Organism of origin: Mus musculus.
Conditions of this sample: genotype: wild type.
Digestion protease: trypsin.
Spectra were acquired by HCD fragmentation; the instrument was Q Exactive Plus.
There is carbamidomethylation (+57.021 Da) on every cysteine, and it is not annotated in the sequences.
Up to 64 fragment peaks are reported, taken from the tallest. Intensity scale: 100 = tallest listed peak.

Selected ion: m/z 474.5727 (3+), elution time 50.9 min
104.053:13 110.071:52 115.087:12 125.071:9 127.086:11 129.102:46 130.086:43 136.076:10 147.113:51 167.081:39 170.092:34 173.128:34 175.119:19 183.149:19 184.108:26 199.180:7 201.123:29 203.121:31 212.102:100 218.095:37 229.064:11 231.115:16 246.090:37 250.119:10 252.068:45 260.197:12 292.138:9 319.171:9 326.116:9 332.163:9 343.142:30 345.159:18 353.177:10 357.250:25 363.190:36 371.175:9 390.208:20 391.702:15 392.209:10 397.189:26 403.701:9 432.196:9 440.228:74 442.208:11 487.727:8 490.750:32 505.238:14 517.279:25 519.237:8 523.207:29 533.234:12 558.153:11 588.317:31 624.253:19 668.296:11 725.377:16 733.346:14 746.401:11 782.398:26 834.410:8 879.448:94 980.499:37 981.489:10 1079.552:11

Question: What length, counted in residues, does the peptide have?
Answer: It contains 13 residues.

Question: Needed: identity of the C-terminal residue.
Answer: Lysine (K).

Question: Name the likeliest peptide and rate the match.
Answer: PNMVTPGHACPIK
Estimated confidence: 0.99
Close rivals: n/a

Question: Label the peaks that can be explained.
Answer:
104.053,imm. M
110.071,imm. H
129.102,y1-H2O
130.086,y1-NH3
147.113,y1
173.128,internal VT-CO
184.108,a2
201.123,internal VT
203.121,internal MV-CO
212.102,b2
218.095,internal NM-CO
231.115,internal MV
246.090,internal NM
260.197,y2
292.138,internal PGH
326.116,b3-NH3
332.163,internal MVT
343.142,b3
345.159,internal NMV
357.250,y3
363.190,y6 2+
371.175,internal CPI
391.702,y7 2+
440.228,y8 2+
442.208,b4
490.750,y9 2+
517.279,y4
523.207,internal PGHAC
533.234,b10 2+
588.317,y5
725.377,y6
782.398,y7
879.448,y8
980.499,y9
1079.552,y10